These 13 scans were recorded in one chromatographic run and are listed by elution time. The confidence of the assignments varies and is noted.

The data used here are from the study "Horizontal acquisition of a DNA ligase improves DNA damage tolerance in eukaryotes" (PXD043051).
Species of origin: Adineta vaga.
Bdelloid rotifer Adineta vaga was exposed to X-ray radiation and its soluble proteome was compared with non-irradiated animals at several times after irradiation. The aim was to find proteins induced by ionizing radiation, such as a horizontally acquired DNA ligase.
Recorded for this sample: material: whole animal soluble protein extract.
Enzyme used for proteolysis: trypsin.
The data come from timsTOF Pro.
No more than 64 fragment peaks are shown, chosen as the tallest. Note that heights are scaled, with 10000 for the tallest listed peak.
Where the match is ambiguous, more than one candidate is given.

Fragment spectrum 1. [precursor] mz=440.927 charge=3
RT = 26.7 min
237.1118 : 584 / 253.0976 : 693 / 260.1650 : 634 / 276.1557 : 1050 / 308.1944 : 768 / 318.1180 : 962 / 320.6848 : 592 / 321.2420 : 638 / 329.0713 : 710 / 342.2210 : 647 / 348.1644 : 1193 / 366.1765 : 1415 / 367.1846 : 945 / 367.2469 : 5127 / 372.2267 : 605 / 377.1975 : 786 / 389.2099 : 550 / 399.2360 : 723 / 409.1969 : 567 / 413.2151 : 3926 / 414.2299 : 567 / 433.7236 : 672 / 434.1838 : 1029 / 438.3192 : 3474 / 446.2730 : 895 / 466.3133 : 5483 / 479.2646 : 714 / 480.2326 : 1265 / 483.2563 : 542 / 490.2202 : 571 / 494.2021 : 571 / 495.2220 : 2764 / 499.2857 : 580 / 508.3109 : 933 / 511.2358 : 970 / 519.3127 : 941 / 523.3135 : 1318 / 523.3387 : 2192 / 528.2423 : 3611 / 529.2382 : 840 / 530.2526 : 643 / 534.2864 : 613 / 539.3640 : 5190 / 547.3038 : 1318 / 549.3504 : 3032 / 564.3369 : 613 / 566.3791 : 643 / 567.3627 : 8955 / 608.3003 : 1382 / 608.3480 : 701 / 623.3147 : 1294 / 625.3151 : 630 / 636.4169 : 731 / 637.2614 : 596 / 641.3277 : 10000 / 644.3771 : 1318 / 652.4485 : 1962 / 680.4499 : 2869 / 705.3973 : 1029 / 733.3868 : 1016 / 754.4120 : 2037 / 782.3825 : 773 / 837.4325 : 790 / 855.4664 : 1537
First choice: RPIVTIIDHEK (99%)
Intensity explained: 60%
Cleavages seen: 7 of 10
Matched peaks:
- 641.3277: y5
- 567.3627: b5
- 466.3133: b4
- 367.2469: b3
- 413.2151: y3
- 528.2423: y4
- 438.3192: a4
- 549.3504: b5-H2O
- 680.4499: b6
- 495.2220: internal IDHE
- 754.4120: y6
- 652.4485: a6
- 855.4664: y7
- 366.1765: internal IDH
- 523.3135: b9^2
- 623.3147: y5-H2O
- 276.1557: y2
- 446.2730: b8-NH3^2
- 479.2646: internal IIDH

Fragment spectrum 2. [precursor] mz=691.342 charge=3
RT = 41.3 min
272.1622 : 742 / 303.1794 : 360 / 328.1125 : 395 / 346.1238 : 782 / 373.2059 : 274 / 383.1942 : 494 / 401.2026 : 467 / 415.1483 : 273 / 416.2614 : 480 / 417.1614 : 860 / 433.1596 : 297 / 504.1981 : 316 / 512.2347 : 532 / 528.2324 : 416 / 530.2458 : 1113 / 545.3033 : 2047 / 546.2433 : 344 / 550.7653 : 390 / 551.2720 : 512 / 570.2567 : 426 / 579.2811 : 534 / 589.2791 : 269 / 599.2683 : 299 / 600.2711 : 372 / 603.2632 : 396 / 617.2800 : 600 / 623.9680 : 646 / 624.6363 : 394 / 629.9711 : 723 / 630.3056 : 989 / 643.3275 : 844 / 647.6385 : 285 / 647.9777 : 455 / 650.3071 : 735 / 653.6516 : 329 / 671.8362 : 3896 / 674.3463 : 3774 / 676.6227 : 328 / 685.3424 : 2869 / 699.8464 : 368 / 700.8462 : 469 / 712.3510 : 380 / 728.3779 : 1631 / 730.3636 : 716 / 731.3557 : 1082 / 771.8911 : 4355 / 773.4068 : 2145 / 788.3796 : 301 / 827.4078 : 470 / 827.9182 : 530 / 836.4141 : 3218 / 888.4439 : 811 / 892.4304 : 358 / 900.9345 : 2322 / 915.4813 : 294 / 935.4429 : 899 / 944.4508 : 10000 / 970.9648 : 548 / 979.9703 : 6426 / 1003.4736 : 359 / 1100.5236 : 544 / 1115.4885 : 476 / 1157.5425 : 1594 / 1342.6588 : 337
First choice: IASEESLGKGPDDVEELQR (99%)
Intensity explained: 89%
Cleavages seen: 17 of 18
Matched peaks:
- 944.4508: y17^2
- 979.9703: y18^2
- 771.8911: y14^2
- 671.8362: y12^2
- 674.3463: y5
- 836.4141: y15^2
- 685.3424: prec-H2O^3
- 900.9345: y16^2
- 773.4068: y6
- 545.3033: y4
- 728.3779: y13^2
- 1157.5425: y10
- 530.2458: b5
- 630.3056: y17^3 isotope
- 935.4429: y17-H2O^2
- 417.1614: internal ASEE
- 643.3275: y11^2
- 888.4439: y7
- 346.1238: internal SEE
- 272.1622: b3
- 650.3071: b13^2
- 629.9711: y17^3
- 730.3636: b7
- 617.2800: b6
- 970.9648: y18-H2O^2
- 1100.5236: y9
- 579.2811: y10^2
- 512.2347: b5-H2O
- 551.2720: y9^2 isotope
- 383.1942: b4-H2O
- 416.2614: y3
- 827.4078: y15-H2O^2
- 401.2026: b4
- 328.1125: internal PDD
- 550.7653: y9^2
- 712.3510: b7-H2O
- 699.8464: b14^2
- 303.1794: y2
- 1003.4736: y8
- 892.4304: y16-NH3^2
- 1342.6588: y12
- 653.6516: y18^3
- 599.2683: b6-H2O
- 433.1596: internal SEES
- 915.4813: b9
- 373.2059: a4

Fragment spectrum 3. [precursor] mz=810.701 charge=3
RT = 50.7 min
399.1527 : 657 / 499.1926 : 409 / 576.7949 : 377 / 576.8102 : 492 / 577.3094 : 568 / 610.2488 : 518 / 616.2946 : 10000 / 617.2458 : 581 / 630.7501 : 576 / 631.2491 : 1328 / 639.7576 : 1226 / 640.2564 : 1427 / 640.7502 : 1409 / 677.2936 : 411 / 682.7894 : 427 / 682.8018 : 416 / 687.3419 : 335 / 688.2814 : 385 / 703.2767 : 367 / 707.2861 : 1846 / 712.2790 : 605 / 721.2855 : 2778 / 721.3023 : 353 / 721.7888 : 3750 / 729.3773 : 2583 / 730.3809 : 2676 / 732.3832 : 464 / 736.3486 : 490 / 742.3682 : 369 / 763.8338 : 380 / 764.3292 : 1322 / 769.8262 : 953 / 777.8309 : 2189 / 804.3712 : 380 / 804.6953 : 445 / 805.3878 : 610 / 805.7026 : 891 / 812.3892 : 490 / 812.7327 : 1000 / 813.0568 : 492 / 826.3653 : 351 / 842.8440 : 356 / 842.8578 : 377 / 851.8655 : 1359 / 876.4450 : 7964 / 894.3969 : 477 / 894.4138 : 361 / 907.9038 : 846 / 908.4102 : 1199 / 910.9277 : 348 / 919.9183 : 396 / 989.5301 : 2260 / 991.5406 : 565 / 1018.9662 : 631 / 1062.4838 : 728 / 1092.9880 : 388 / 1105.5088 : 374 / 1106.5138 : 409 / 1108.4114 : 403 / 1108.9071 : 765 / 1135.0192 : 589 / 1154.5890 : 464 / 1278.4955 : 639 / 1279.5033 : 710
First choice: YGSSSQSDHNSGAYLFLPDGEAK (60%); YGSSSQSDHNSGAYLFIPDGEAK (30%)
Matched peaks for the first candidate:
- 616.2946: y6
- 876.4450: y8
- 721.7888: b14^2 isotope
- 721.2855: b14^2
- 729.3773: y7
- 989.5301: y9
- 777.8309: b15^2
- 640.2564: b13^2 isotope
- 631.2491: b13-NH3^2
- 639.7576: b13^2
- 908.4102: b17^2 isotope
- 907.9038: b17^2
- 1279.5033: b13 isotope
- 399.1527: internal PDGE
- 1278.4955: b13
- 712.2790: b14-H2O^2
- 630.7501: b13-H2O^2
- 610.2488: b6
- 804.6953: prec-H2O^3
- 576.7949: y10^2
- 1105.5088: y21^2
- 842.8440: b16-NH3^2
- 910.9277: y17^2

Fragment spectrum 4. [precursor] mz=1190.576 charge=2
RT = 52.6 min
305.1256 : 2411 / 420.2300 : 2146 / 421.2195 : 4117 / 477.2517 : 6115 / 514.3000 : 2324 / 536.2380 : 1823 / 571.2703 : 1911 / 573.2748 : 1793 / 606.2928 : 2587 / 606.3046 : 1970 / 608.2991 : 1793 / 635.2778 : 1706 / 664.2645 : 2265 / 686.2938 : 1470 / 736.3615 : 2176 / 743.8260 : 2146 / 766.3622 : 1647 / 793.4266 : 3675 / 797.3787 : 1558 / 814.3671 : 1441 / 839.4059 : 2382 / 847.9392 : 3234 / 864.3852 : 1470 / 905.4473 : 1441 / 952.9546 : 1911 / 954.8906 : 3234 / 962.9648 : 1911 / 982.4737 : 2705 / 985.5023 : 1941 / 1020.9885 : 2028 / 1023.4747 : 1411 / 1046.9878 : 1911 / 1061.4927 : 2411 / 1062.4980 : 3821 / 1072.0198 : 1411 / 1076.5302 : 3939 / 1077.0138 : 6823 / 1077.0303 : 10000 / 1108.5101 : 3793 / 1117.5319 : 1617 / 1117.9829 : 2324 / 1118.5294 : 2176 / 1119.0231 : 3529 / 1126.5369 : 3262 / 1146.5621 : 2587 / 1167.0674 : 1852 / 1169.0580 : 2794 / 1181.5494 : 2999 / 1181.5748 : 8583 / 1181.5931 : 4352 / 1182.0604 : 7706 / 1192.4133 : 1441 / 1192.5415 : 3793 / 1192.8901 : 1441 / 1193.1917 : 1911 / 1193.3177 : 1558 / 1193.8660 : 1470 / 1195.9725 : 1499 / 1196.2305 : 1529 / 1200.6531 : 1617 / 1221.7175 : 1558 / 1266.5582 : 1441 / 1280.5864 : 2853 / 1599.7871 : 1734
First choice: LDLNDDKNISRDEFVEGC[+57.0215]LK (90%)
Intensity explained: 34%
Cleavages seen: 8 of 19
Matched peaks:
- 1077.0303: y18^2 isotope
- 1181.5748: prec-H2O^2
- 1182.0604: prec-NH3^2
- 477.2517: y4
- 1076.5302: y18^2
- 1108.5101: b19-H2O^2
- 847.9392: y14^2
- 606.2928: y5
- 420.2300: y3
- 571.2703: b5
- 962.9648: y16^2
- 1117.5319: b19^2
- 797.3787: b7-NH3
- 686.2938: b6
- 905.4473: y15^2

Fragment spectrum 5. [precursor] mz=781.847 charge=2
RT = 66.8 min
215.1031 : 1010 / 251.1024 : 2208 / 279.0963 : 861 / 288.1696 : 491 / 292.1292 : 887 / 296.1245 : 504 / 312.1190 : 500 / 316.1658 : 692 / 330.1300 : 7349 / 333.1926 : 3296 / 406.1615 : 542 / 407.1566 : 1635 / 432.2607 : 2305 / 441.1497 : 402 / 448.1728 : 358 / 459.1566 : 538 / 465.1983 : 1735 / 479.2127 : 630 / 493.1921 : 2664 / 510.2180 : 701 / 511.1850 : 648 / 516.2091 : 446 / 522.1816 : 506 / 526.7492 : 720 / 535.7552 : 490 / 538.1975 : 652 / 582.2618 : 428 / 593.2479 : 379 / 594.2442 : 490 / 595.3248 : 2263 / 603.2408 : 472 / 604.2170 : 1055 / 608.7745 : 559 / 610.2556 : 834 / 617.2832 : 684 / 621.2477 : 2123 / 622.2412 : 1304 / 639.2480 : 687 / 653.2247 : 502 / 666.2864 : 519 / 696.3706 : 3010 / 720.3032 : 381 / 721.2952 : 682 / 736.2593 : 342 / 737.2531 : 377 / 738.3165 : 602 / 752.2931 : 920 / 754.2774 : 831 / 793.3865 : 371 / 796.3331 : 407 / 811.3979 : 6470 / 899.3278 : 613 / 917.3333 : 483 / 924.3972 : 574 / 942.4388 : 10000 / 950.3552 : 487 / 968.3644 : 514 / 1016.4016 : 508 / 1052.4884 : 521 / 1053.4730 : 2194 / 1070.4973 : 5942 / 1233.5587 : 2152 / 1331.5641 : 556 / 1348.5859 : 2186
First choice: DVDYQMDTYVWK (99%)
Intensity explained: 81%
Cleavages seen: 9 of 11
Matched peaks:
- 942.4388: y7
- 330.1300: b3
- 811.3979: y6
- 1070.4973: y8
- 333.1926: y2
- 696.3706: y5
- 493.1921: b4
- 432.2607: y3
- 595.3248: y4
- 251.1024: internal DY-CO
- 1053.4730: y8-NH3
- 1348.5859: y10
- 1233.5587: y9
- 621.2477: b5
- 465.1983: a4
- 407.1566: internal DYQ
- 215.1031: b2
- 752.2931: b6
- 292.1292: internal YQ
- 279.0963: internal DY
- 526.7492: y8-H2O^2
- 316.1658: y2-NH3
- 617.2832: y9^2
- 538.1975: internal DYQM
- 511.1850: internal MDTY
- 479.2127: internal DTYV
- 608.7745: y9-NH3^2
- 1331.5641: y10-NH3
- 1052.4884: y8-H2O
- 666.2864: y10-NH3^2
- 968.3644: b8
- 312.1190: b3-H2O
- 535.7552: y8^2
- 950.3552: b8-H2O
- 603.2408: b5-H2O
- 793.3865: y6-H2O

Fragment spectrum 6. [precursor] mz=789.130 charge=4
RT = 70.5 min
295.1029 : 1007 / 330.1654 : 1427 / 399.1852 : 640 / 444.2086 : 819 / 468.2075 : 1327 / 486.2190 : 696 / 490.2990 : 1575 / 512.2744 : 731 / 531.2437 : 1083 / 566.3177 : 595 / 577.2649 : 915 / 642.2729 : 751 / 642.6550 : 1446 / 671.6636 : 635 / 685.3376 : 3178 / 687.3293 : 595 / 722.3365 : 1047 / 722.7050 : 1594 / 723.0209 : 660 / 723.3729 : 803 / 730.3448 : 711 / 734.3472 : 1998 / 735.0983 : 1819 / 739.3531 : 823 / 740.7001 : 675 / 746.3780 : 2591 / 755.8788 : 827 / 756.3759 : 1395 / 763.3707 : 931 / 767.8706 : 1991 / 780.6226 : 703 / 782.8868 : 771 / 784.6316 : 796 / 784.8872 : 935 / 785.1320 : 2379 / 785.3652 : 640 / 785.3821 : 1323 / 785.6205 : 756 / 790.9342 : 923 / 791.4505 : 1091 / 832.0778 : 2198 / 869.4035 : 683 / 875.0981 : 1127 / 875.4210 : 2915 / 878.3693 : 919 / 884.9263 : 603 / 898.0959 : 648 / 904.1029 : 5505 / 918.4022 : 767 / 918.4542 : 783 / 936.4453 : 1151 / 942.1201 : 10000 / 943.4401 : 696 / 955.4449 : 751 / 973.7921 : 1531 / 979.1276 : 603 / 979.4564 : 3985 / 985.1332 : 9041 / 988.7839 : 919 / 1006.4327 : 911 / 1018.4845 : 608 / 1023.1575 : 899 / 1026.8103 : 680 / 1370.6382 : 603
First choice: SLENSEQEAIQREESYEEQIRDLTTR (90%)
Intensity explained: 50%
Cleavages seen: 11 of 25
Matched peaks:
- 942.1201: y23^3
- 985.1332: y24^3
- 904.1029: y22^3
- 746.3780: y18^3
- 785.1320: prec-H2O^4 2nd isotope
- 832.0778: y20^3
- 722.7050: y17^3
- 490.2990: y4
- 330.1654: b3
- 756.3759: y12^2 isotope
- 785.3821: prec-H2O^4 3rd isotope
- 875.0981: y21^3
- 531.2437: b5
- 784.8872: prec-H2O^4 isotope
- 755.8788: y12^2
- 444.2086: b4
- 784.6316: prec-H2O^4
- 642.2729: b6-H2O
- 1018.4845: y16-NH3^2
- 884.9263: y14^2
- 566.3177: y9^2

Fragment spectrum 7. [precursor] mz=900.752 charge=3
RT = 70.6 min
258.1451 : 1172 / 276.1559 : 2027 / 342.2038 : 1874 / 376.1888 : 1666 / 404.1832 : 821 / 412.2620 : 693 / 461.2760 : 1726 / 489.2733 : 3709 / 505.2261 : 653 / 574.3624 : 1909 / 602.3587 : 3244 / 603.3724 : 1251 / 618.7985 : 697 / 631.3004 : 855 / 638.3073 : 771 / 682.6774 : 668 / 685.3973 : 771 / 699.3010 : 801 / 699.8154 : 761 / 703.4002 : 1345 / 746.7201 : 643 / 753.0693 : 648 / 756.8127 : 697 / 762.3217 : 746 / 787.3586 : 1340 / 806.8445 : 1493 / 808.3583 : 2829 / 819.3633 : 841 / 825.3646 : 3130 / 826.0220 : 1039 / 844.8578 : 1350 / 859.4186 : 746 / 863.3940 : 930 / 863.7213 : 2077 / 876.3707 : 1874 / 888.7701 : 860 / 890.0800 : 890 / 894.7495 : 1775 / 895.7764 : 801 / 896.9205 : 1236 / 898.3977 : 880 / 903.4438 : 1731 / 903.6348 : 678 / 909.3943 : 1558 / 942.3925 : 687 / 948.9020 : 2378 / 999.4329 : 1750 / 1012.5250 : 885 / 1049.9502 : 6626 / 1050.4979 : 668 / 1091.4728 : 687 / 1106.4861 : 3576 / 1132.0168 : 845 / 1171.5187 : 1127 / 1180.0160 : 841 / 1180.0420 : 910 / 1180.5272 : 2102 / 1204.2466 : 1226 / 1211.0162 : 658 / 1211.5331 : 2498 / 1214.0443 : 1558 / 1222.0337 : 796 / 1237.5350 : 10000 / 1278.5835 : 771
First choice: LIDFLTTFHTDRTDDEQFNDEK (90%)
Intensity explained: 57%
Cleavages seen: 10 of 21
Matched peaks:
- 1237.5350: y20^2
- 1049.9502: y17^2
- 489.2733: b4
- 1106.4861: y18^2
- 602.3587: b5
- 825.3646: y20^3
- 948.9020: y15^2
- 1180.5272: y19^2 isotope
- 276.1559: y2
- 574.3624: a5
- 342.2038: b3
- 894.7495: prec-H2O^3
- 999.4329: y16^2
- 461.2760: a4
- 376.1888: internal IDF
- 909.3943: y7
- 806.8445: y13^2
- 703.4002: b6
- 258.1451: y2-H2O
- 1171.5187: y19-NH3^2
- 1180.0160: y19^2
- 685.3973: b6-H2O
- 505.2261: y4

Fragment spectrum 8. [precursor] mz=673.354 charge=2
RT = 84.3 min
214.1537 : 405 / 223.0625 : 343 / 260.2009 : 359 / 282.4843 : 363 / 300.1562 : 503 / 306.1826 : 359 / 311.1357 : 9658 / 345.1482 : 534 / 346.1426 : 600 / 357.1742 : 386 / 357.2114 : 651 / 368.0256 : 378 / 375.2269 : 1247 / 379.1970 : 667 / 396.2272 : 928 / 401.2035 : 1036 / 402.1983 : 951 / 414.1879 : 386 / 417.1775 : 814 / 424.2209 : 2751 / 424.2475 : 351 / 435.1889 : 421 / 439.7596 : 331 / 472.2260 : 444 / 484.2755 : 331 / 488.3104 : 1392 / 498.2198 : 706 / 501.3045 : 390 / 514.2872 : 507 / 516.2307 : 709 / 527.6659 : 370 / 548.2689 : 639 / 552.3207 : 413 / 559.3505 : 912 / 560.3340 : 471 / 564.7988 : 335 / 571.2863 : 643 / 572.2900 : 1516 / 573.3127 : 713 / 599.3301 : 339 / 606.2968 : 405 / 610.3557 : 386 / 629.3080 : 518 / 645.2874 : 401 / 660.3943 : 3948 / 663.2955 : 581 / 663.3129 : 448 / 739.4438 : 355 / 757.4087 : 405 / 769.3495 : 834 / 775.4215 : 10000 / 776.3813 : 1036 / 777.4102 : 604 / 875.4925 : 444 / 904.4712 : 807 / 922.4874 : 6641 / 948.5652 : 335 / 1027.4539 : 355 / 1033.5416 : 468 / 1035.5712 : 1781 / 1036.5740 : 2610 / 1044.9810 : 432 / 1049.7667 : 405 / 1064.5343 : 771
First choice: [-17.0265]-QAQLFETAVDIK (90%)
Intensity explained: 54%
Cleavages seen: 5 of 11
Matched peaks:
- 775.4215: y7
- 311.1357: b3
- 922.4874: y8
- 424.2209: b4
- 1035.5712: y9
- 375.2269: y3
- 401.2035: internal ETAV
- 396.2272: a4
- 904.4712: y8-H2O
- 573.3127: y10-H2O^2
- 357.2114: y3-H2O
- 571.2863: b5
- 757.4087: y7-H2O
- 260.2009: y2

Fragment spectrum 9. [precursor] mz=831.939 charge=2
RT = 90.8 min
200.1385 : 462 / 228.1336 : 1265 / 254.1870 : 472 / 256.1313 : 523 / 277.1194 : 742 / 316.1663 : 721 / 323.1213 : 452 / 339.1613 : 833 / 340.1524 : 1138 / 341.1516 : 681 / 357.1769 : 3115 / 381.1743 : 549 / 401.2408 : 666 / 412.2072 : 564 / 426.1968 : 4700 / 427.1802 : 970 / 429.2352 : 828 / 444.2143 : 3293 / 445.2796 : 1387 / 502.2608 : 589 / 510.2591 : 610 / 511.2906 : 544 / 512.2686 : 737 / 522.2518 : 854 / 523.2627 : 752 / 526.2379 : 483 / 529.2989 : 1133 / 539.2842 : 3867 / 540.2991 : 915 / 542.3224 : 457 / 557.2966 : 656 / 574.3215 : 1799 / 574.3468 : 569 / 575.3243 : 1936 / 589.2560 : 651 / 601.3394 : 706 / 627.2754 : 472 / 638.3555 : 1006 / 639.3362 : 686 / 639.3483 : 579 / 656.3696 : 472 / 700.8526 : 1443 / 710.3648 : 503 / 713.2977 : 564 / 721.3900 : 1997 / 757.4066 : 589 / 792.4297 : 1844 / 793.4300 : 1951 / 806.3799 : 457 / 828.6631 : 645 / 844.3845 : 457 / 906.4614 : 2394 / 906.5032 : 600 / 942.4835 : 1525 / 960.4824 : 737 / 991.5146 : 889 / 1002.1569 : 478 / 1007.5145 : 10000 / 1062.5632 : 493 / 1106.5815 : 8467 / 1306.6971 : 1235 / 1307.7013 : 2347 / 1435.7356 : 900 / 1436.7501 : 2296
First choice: INESLLSFNRNIDK (90%)
Intensity explained: 42%
Cleavages seen: 5 of 13
Matched peaks:
- 1106.5815: y9
- 426.1968: b4-H2O
- 539.2842: b5-H2O
- 444.2143: b4
- 357.1769: b3
- 906.4614: y7
- 228.1336: b2
- 1306.6971: y11
- 340.1524: b3-NH3
- 529.2989: a5
- 427.1802: b4-NH3
- 1435.7356: y12
- 339.1613: b3-H2O
- 601.3394: y10-H2O^2
- 401.2408: internal SLLS
- 557.2966: b5
- 757.4066: b7
- 200.1385: a2

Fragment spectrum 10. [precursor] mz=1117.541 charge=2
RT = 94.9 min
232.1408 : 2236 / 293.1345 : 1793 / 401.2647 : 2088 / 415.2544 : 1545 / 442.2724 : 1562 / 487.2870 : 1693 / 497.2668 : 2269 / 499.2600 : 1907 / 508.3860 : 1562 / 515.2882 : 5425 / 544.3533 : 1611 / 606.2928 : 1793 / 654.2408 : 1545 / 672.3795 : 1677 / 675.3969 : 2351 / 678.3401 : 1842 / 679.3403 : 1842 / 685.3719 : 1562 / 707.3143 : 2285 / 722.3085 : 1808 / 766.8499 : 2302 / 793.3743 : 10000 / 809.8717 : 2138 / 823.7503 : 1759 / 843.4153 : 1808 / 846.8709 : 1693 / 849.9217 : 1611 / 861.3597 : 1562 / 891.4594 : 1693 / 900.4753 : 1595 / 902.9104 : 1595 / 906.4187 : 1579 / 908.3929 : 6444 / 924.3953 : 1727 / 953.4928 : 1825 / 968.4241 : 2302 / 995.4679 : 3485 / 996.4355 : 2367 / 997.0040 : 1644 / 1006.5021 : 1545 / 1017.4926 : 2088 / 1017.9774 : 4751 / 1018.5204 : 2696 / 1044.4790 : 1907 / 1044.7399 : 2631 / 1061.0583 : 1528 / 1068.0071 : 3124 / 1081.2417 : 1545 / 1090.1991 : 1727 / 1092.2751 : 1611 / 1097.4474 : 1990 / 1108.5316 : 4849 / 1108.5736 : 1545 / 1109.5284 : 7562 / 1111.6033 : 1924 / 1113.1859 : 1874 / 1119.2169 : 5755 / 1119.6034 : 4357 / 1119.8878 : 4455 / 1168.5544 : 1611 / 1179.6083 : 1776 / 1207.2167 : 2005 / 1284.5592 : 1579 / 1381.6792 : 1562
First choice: VTGKEYDDFIDEFMQAVVK (99%)
Intensity explained: 30%
Cleavages seen: 11 of 18
Matched peaks:
- 793.3743: b7
- 908.3929: b8
- 515.2882: b5
- 1108.5316: prec-H2O^2
- 1068.0071: y18^2
- 675.3969: y6
- 497.2668: b5-H2O
- 1017.4926: y17^2
- 1044.4790: b18^2
- 678.3401: b6
- 1179.6083: y10
- 487.2870: a5
- 544.3533: y5
- 1168.5544: b10

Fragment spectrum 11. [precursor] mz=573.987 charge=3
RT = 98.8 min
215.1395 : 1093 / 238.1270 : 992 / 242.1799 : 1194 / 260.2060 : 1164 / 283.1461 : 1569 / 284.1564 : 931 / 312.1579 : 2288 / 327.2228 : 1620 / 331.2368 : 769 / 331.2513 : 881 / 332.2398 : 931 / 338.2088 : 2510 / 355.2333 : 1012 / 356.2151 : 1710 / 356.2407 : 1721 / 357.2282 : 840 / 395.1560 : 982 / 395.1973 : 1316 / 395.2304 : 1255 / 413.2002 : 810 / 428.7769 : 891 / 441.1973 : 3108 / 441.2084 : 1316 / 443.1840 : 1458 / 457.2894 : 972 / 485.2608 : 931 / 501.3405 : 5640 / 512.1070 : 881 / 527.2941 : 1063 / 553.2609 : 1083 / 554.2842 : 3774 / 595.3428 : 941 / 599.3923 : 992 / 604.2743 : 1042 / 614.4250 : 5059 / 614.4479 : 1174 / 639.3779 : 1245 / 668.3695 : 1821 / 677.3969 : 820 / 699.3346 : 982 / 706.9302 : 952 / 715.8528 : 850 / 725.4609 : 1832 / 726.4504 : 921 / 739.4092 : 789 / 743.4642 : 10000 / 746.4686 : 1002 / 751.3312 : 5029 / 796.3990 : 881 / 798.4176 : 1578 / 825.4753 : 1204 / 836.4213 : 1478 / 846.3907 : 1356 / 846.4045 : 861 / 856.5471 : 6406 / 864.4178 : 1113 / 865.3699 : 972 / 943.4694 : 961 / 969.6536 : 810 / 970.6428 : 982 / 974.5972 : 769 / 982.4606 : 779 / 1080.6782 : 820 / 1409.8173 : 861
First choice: FYPDVEIIEILGALK (99%)
Intensity explained: 54%
Cleavages seen: 7 of 14
Matched peaks:
- 743.4642: y7
- 856.5471: y8
- 501.3405: y5
- 614.4250: y6
- 751.3312: b6
- 554.2842: internal PDVEI
- 441.1973: internal PDVE
- 312.1579: internal PDV
- 725.4609: y7-H2O
- 283.1461: a2
- 836.4213: a7
- 864.4178: b7
- 604.2743: b5-H2O
- 355.2333: internal ILGA
- 485.2608: internal EIIE
- 726.4504: y7-NH3
- 428.7769: y8^2
- 846.4045: b7-H2O
- 1409.8173: y13
- 1080.6782: y10-H2O
- 969.6536: y9
- 331.2368: y3

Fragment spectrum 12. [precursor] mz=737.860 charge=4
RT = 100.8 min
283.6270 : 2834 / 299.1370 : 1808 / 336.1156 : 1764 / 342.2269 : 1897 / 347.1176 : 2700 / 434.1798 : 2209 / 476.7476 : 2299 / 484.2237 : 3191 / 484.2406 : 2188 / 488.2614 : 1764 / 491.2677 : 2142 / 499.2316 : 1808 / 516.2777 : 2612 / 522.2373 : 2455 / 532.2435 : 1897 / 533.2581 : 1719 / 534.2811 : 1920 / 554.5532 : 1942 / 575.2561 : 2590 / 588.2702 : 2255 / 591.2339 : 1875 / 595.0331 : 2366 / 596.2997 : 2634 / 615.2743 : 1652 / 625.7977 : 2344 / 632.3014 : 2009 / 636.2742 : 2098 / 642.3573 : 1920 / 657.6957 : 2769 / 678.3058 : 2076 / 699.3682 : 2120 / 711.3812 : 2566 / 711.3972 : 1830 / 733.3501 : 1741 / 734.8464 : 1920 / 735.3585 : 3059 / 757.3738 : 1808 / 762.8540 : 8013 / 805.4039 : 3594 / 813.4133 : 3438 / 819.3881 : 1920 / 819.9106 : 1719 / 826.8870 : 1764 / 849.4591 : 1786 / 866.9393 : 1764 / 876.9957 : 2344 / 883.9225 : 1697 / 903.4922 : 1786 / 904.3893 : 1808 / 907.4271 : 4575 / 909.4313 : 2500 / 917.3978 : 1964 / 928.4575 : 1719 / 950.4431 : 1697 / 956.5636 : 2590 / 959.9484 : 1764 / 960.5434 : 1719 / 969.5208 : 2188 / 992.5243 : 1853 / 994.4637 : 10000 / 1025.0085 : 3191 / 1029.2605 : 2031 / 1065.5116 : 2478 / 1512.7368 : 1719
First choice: GHSHFVSDVVISSDGLFAVSGSWDSSLR (90%)
Intensity explained: 26%
Cleavages seen: 7 of 27
Matched peaks:
- 994.4637: y9
- 762.8540: b15^2
- 907.4271: y8
- 283.6270: b5^2
- 347.1176: internal SSDG
- 1065.5116: b10
- 819.3881: b16^2
- 733.3501: prec-H2O^4
- 533.2581: b10^2
- 928.4575: b18^2
- 883.9225: b17-H2O^2

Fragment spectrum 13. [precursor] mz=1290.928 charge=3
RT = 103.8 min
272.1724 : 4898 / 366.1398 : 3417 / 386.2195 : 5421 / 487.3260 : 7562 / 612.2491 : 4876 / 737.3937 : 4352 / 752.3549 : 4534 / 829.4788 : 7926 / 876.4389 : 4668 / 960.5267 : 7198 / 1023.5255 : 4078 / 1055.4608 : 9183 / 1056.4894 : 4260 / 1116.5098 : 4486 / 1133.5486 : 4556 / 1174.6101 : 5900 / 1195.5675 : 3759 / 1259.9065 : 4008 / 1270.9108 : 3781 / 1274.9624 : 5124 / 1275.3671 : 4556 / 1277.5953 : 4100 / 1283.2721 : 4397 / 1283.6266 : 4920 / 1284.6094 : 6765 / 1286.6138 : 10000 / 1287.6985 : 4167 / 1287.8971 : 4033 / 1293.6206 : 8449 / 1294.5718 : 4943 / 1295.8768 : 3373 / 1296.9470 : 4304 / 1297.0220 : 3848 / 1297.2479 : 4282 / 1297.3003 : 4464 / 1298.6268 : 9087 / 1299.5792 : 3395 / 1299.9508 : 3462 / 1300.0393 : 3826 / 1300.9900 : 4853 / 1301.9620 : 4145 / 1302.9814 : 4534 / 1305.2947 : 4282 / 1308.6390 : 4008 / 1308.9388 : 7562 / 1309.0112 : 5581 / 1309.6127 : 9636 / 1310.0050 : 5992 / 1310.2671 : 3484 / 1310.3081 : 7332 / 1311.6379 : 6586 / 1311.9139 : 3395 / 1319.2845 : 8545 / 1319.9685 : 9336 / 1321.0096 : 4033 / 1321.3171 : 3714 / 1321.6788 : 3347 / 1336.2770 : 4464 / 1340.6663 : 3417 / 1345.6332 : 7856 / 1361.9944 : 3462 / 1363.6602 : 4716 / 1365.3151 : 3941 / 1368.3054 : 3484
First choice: YFWDLC[+57.0215]AVGDANNDGNIDLDEWLDVMNDIIGGLK (60%)
Matched peaks:
- 1055.4608: b8
- 829.4788: y8
- 487.3260: y5
- 960.5267: y9
- 1174.6101: y11
- 612.2491: b4
- 737.3937: y13^2
- 1287.6985: y12